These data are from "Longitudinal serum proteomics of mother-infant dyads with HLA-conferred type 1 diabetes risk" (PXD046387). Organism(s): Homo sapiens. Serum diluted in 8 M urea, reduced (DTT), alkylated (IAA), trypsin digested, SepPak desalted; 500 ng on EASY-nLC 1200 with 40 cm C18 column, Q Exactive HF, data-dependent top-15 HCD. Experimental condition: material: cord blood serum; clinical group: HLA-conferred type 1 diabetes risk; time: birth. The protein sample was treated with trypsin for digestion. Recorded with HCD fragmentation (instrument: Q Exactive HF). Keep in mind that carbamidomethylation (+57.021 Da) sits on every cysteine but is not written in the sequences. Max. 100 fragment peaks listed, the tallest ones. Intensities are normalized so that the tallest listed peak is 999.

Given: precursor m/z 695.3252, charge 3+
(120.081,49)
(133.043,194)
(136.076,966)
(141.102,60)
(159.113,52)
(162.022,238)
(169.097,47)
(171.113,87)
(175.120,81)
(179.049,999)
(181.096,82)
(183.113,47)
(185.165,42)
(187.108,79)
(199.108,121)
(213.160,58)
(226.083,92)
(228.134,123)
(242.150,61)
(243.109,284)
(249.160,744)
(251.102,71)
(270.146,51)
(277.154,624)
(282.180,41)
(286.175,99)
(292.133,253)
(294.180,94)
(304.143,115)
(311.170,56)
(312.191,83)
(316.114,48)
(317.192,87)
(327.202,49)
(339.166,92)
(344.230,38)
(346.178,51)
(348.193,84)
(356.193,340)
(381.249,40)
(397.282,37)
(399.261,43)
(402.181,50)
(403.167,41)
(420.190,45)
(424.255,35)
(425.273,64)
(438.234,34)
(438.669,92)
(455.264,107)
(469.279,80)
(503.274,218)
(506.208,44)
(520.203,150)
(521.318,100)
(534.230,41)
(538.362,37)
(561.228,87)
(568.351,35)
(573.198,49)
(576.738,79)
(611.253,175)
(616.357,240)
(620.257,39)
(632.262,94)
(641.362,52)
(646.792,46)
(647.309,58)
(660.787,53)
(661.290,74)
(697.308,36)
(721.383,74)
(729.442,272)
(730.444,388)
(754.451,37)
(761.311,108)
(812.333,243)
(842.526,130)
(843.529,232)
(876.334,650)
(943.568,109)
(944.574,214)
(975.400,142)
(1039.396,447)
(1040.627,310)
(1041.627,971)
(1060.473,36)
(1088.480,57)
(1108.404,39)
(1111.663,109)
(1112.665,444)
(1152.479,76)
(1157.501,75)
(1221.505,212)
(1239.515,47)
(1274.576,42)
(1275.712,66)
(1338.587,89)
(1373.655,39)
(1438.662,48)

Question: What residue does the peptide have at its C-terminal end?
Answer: Cysteine, written C.

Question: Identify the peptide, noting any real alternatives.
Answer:
#1 RM[Oxidation]PCAEDYLSVVLNQLC (0.98)

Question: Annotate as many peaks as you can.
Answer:
- 179.049: y1
- 136.076: immonium Y
- 876.334: b7
- 1039.396: b8
- 356.193: internal LNQ
- 292.133: y2
- 812.333: b7-CH4SO
- 1221.505: b10-H2O
- 133.043: immonium C(cam)
- 611.253: b10-H2O++
- 520.203: b8++
- 975.400: b8-CH4SO
- 304.143: b2
- 761.311: b6
- 286.175: internal SVV
- 632.262: b5
- 438.669: b7++
- 1338.587: b11
- 561.228: b4
- 469.279: internal LNQL
- 576.738: b9++
- 1152.479: b9
- 661.290: b11-NH3++
- 647.309: y5
- 1088.480: b9-CH4SO
- 660.787: b11-H2O++
- 402.181: y3-H2O
- 327.202: internal VLN
- 573.198: internal PCAED
- 316.114: internal AED
- 1239.515: b10
- 420.190: y3
- 399.261: internal LSVV
- 1274.576: b11-CH4SO
- 534.230: y4
- 403.167: y3-NH3
- 1373.655: b12-CH4SO
- 620.257: b10++
- 697.308: b6-CH4SO

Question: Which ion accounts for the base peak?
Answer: The peak at m/z 179.049 is y1: the last residue (C), charge 1+.

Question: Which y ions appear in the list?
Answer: y1, y2, y3, y4 and y5.